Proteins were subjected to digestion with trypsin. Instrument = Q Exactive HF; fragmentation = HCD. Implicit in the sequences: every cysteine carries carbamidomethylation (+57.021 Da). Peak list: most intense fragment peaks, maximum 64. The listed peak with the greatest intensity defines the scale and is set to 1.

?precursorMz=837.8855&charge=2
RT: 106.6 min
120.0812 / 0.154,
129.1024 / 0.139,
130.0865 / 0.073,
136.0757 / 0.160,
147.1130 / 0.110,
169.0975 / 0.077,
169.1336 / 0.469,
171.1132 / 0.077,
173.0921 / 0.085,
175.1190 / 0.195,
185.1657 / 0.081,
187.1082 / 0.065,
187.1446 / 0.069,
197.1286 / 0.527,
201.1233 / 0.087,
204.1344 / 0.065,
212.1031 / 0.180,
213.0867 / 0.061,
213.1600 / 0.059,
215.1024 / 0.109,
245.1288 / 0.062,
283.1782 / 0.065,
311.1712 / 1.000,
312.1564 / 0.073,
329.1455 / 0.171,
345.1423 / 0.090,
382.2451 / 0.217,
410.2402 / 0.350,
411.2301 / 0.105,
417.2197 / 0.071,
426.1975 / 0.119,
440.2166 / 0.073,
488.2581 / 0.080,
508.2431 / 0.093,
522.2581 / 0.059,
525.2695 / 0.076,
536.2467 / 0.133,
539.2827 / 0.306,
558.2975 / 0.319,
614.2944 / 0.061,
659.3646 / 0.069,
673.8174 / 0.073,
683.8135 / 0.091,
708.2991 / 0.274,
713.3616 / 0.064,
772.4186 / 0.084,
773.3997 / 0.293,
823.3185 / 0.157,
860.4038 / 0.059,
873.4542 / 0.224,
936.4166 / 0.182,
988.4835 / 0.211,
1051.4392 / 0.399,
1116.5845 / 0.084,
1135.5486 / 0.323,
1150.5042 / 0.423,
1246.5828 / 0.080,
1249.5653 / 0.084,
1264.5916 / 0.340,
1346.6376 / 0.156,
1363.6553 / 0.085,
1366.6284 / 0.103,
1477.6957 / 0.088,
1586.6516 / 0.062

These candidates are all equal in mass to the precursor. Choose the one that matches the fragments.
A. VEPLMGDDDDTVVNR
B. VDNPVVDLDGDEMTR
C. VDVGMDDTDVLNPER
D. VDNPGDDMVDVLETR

Selected: B, VDNPVVDLDGDEMTR.

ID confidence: 99%
Matched peaks: 311.1712 -> internal-NPV, 1150.5042 -> y10, 1051.4392 -> y9, 410.2402 -> internal-NPVV, 708.2991 -> y6, 175.1190 -> y1, 936.4166 -> y8, 329.1455 -> b3, 823.3185 -> y7, 1346.6376 -> y12, 536.2467 -> y4, 426.1975 -> b4, 215.1024 -> b2, 508.2431 -> b5-NH3, 1249.5653 -> y11, 525.2695 -> b5, 673.8174 -> y12^2, 187.1082 -> a2